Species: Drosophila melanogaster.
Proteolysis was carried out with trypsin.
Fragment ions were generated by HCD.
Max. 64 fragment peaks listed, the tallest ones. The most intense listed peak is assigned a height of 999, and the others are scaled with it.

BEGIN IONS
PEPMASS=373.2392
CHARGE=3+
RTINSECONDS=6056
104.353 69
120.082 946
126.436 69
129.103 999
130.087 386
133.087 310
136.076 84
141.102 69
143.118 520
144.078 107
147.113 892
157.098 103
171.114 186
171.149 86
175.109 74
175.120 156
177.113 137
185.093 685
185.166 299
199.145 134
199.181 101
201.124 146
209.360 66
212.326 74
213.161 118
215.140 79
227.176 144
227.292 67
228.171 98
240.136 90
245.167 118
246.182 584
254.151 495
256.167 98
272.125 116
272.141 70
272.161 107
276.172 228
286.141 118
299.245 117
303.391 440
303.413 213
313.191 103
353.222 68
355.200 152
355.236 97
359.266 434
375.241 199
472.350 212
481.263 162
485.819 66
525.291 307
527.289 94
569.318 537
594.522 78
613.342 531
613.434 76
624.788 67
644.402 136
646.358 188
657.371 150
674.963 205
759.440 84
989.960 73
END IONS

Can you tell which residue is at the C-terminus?
Lysine, K.

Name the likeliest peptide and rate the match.
FKVVGDLLVK (prob. 0.99)

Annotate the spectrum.
m/z 120.082: imm F
m/z 129.103: y1-H2O
m/z 130.087: y1-NH3
m/z 147.113: y1
m/z 228.171: y2-H2O
m/z 246.182: y2
m/z 256.167: internal VVG
m/z 272.125: internal VGD
m/z 276.172: b2
m/z 286.141: internal GDL
m/z 359.266: y3
m/z 375.241: b3
m/z 472.350: y4
m/z 485.819: y9²⁺
m/z 644.402: y6
m/z 646.358: b6
m/z 759.440: b7

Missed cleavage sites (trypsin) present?
Yes; the enzyme missed 1, after K2.

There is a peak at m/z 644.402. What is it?
m/z 644.402 is due to y6, that is, the last 6 residues (GDLLVK), charge 1+.

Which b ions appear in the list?
b2, b3, b6 and b7.